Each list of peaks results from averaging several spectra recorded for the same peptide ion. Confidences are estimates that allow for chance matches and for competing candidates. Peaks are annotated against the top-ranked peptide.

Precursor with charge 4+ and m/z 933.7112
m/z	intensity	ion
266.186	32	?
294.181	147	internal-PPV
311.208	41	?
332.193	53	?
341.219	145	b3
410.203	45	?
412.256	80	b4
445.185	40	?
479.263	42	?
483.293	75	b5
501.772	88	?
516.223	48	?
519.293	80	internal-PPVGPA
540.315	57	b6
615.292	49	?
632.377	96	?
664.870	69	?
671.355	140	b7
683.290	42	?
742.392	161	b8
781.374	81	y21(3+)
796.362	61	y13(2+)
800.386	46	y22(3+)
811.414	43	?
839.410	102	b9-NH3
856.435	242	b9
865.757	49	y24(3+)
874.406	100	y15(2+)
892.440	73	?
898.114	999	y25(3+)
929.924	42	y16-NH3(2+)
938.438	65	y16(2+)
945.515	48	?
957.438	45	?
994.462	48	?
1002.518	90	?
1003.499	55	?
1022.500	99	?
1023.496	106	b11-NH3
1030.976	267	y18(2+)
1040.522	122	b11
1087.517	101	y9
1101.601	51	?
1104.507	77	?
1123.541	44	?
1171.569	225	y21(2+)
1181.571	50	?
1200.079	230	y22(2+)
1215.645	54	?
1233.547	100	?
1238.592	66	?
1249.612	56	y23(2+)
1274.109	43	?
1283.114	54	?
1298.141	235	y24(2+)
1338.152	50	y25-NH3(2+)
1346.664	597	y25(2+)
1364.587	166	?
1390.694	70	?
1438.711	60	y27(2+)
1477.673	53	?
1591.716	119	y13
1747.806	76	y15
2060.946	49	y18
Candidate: LQVAAGMANPSPPVGPALGQQGVN(+0.98)IM(+15.99)EFC(+57.02)KAFN(+0.98)AKT
Probability: 90%
Chemical formula: C163H259N43O51S3; Source protein: Large ribosomal subunit protein uL11 (rplK, P0A7J7); Residues: 11-46

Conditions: Organism(s): Escherichia coli. The technique used to fragment the peptides was HCD.